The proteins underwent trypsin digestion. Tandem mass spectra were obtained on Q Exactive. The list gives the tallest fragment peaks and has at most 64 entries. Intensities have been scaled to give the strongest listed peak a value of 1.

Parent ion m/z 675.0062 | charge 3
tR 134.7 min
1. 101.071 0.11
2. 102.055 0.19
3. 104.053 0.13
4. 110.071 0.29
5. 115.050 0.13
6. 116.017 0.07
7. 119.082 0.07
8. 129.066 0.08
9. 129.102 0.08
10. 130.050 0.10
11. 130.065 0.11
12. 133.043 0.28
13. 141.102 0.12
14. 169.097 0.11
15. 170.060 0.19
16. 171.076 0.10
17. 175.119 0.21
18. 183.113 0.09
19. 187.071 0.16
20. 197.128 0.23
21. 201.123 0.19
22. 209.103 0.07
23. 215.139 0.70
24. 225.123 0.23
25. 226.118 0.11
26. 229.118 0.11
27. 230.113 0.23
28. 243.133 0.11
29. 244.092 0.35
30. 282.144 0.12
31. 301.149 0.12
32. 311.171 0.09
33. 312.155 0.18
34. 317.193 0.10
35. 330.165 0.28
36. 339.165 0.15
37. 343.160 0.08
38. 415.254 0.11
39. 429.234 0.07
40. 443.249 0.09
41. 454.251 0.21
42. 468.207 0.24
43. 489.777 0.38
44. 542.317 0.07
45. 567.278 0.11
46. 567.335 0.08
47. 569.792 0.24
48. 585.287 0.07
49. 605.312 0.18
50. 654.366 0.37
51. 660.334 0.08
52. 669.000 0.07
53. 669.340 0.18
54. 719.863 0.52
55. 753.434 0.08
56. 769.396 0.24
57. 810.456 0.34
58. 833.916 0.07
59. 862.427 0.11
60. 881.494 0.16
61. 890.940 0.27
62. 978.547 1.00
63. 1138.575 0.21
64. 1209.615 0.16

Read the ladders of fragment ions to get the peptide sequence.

Precursor m/z 675.0062 at 3+ works out to 2021.997 Da neutral mass.

y ladder (C-terminus first), start = water + proton (19.018):
y1 175.119: +156.101 = R
y3 317.193: +142.074 = a mass that would fit A + A
y4 454.251: +137.058 = H
y5 567.335: +113.084 = L/I
y6 654.366: +87.031 = S
y7 753.434: +99.068 = V
y8 810.456: +57.022 = G
y9 881.494: +71.038 = A
y10 978.547: +97.053 = P
y11 1138.575: +160.028 = C(+57.02)
y12 1209.615: +71.040 = A
Gap between the last y ion and the whole peptide (MH+): 813.39 = residues left unassigned

Starting from a proton (1.007), the b series reads from the N-terminus:
b2 243.133: +242.126 = a gap that fits E + L/I, or K + N (order open)
b ion 585.287: +342.154 = residues left unassigned

b 585.287 plus y 1209.615 differs from the neutral mass plus two protons by 229.11 = a gap that fits Q + T (order open)

Reading, N- to C-terminus: <gap 242.126><gap 342.154><gap 229.11>AC[Carbamidomethyl]PAGVSLH<gap 142.074>R (unresolved stretches are given as masses). Read L as L or I.

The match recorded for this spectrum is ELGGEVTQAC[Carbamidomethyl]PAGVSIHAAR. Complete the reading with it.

Gap 242.126 -> EL (242.127)
Gap 342.154 -> GGEV (342.154)
Gap 229.11 -> TQ (229.106)
Gap 142.074 -> AA (142.074)
Peptide mass: 2021.995 Da (calculated).

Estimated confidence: 99%
Fragment matches: 978.55 y10 | 215.14 a2 | 719.86 y14^2+ | 489.78 y10^2+ | 654.37 y6 | 244.09 int GGE | 810.46 y8 | 110.07 imm H | 330.17 int EVT | 133.04 imm C(cam) | 890.94 y18^2+ | 468.21 b5-H2O | 769.40 y15^2+ | 569.79 y11^2+ | 230.11 int TQ | 225.12 b2-H2O | 1138.58 y11 | 454.25 y4 | 175.12 y1 | 102.06 a1 | 201.12 int VT | 312.16 int EVT-H2O | 669.34 y13^2+ | 605.31 y12^2+ | 187.07 int GE | 881.49 y9 | 1209.62 y12 | 339.17 b4-H2O | 115.05 int GG | 141.10 int PA-CO | 301.15 int TQA | 282.14 b3-H2O | 226.12 int PAG | 169.10 int PA | 229.12 int EV | 567.28 b6-H2O | 101.07 imm Q | 862.43 y17^2+ | 243.13 b2 | 317.19 y3 | 183.11 int VT-H2O | 129.07 int AG | 753.43 y7 | 343.16 int GGEV | 660.33 y13-H2O^2+ | 567.34 y5 | 585.29 b6 | 833.92 y16^2+ | 209.10 int HA | 669.00 p-H2O^3+